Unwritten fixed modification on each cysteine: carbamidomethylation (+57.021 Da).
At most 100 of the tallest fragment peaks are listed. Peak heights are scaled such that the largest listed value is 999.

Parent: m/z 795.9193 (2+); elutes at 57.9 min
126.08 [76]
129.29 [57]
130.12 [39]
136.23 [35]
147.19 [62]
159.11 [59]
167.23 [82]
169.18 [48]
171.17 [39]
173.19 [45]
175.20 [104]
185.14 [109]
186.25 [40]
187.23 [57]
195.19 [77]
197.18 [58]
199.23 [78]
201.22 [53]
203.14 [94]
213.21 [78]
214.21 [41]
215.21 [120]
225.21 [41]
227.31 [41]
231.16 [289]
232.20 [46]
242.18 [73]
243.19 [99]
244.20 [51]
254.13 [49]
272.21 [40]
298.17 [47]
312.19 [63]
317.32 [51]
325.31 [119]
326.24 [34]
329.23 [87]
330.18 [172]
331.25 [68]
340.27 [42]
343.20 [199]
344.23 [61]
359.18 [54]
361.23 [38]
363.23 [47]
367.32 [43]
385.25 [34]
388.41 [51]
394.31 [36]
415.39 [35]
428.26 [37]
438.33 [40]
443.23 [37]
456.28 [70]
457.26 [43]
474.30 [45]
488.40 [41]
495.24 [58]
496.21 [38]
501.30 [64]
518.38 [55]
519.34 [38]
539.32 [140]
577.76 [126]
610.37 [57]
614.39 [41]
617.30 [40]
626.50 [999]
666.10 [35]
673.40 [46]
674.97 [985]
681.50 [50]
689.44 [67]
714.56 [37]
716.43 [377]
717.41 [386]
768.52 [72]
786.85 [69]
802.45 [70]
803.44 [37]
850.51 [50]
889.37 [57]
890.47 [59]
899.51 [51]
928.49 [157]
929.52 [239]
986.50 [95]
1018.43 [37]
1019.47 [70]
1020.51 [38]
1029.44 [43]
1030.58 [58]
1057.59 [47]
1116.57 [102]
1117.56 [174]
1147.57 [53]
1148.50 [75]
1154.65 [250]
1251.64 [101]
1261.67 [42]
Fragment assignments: 626.50 = y13^2+; 674.97 = y14^2+; 1154.65 = y12; 539.32 = y5; 577.76 = y12^2+; 215.21 = a2; 175.20 = y1; 1251.64 = y13; 243.19 = b2; 986.50 = y10; 329.23 = y3; 768.52 = y8; 610.37 = y6; 899.51 = y9; 681.50 = y7; 1057.59 = y11; 232.20 = y2; 340.27 = b3; 225.21 = b2-H2O
Best candidate: ELPPPASMSAAPLPGR (confidence 0.99)
PTMs: none
Chemical formula: C70H115N19O21S
Theoretical neutral mass: 1589.8236 Da
Intensity explained: 37%
Bonds covered: 13 of 15
Precursor neutral mass: 1589.824 Da
Residues the ladder does not order: E1-L2, P12-L13

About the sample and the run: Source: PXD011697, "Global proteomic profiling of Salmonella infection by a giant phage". Sample: Salmonella phage SPN3US. The sample: material: cells; medium: M9CA medium with glucose. Digestion was done with trypsin. The mass spectrometer used for acquisition was Orbitrap Fusion Lumos. The fragment scans are low resolution (about ±0.5 m/z).